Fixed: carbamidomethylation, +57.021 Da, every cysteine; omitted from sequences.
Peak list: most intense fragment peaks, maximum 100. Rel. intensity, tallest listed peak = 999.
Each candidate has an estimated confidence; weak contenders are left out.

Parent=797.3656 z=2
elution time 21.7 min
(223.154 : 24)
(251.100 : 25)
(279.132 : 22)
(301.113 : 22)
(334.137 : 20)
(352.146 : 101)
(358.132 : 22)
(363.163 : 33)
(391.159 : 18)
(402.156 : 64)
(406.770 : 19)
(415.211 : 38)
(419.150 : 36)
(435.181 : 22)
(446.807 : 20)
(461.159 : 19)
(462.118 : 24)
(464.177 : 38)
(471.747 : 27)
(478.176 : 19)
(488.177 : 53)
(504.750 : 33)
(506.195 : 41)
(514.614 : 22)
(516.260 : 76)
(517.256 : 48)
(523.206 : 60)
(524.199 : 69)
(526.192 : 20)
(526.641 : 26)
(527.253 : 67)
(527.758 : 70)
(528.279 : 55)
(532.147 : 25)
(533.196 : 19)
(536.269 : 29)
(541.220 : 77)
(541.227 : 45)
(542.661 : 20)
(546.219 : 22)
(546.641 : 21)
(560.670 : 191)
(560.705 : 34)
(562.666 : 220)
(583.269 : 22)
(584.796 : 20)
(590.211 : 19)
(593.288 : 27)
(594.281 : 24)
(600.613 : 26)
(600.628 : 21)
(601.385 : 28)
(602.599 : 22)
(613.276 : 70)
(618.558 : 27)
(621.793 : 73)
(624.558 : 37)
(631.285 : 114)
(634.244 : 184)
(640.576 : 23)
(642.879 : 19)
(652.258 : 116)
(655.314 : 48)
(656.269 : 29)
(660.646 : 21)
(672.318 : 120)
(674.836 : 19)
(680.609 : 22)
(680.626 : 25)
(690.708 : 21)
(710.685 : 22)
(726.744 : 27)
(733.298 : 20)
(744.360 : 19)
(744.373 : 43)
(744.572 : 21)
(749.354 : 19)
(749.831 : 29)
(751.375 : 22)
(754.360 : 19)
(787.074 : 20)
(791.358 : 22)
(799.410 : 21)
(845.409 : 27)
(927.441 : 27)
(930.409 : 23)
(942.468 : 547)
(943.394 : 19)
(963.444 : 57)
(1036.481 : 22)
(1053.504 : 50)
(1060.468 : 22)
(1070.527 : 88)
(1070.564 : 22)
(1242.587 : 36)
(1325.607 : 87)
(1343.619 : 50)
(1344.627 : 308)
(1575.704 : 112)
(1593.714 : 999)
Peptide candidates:
  SYTGDQPTLDTMHK	very high, 99%
Mods: none
Share of listed intensity explained: 55%
Bonds covered: 10 of 13
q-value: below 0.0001
Protein: Glyceraldehyde 3-phosphate dehydrogenase (CCNA_03358, A0A0H3CEP3)
Location: 181-194
Species: Caulobacter vibrioides
Ion assignments: 415.211 (y3 +MHK), 516.260 (y4 +T), 631.285 (y5 +D), 744.373 (y6 +L), 845.409 (y7 +T), 942.468 (y8 +P), 471.747 (y8++), 1070.527 (y9 +Q), 593.288 (y10++ +D), 1242.587 (y11 +G), 621.793 (y11++), 1343.619 (y12 +T), 672.318 (y12++), 251.100 (b2 +SY), 352.146 (b3 +T), 524.199 (b5 +GD), 652.258 (b6 +Q), 963.444 (b9 +PTL), 613.276 (y5-H2O), 1053.504 (y9-NH3), 527.253 (y9-NH3++), 1325.607 (y12-H2O), 334.137 (b3-H2O), 391.159 (b4-H2O), 506.195 (b5-H2O), 634.244 (b6-H2O), 1060.468 (b10-H2O), 1593.714 (parent), 301.113 (internal GDQ), 527.758 (y9-NH3++ isotope)

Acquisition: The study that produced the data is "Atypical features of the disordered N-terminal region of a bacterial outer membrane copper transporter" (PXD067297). Sample: Caulobacter vibrioides NA1000. Recorded for this sample: strain: NA1000; medium: PYE. Digested with trypsin. The peptides were measured on timsTOF Pro.